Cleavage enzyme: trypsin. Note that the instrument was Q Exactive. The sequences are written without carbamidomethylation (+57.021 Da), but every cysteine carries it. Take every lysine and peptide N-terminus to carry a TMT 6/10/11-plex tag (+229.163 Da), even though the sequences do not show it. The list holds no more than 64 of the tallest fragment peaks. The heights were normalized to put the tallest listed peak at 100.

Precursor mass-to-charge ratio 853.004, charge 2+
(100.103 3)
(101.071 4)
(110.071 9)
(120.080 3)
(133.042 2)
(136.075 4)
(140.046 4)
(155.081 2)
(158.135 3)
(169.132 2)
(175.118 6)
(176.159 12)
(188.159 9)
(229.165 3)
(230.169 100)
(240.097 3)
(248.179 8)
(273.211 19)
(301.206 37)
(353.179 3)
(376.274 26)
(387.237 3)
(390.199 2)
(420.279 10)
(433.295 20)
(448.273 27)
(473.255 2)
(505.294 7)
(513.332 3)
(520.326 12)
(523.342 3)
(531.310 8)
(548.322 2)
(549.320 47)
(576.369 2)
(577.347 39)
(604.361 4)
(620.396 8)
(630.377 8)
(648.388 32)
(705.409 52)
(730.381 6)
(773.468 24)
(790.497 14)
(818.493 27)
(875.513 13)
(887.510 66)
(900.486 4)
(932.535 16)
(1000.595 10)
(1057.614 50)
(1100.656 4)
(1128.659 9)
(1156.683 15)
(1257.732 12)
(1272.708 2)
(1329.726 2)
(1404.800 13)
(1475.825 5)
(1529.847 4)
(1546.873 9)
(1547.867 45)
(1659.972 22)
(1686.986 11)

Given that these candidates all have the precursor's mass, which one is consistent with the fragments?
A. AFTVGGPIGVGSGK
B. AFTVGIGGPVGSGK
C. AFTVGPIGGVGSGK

B, AFTVGIGGPVGSGK.

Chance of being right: 0.99
Peak labels: 230.169 is tag ion; 887.510 is y8+; 705.409 is b5+; 1057.614 is y10+; 549.320 is b3+; 577.347 is y4+; 301.206 is b1+; 648.388 is b4+; 448.273 is b2+; 818.493 is b6+; 376.274 is y1+; 773.468 is y6+; 433.295 is y2+; 273.211 is a1+; 932.535 is b8+; 1156.683 is y11+; 790.497 is a6+; 1404.800 is y13+; 875.513 is b7+; 1257.732 is y12+; 520.326 is y3+; 420.279 is a2+; 1000.595 is y9+; 1128.659 is b10+; 630.377 is b4-H2O+; 620.396 is a4+; 531.310 is b3-H2O+; 1100.656 is a10+; 120.080 is Imm-F; 1329.726 is b13+; 155.081 is int(GP); 1272.708 is b12+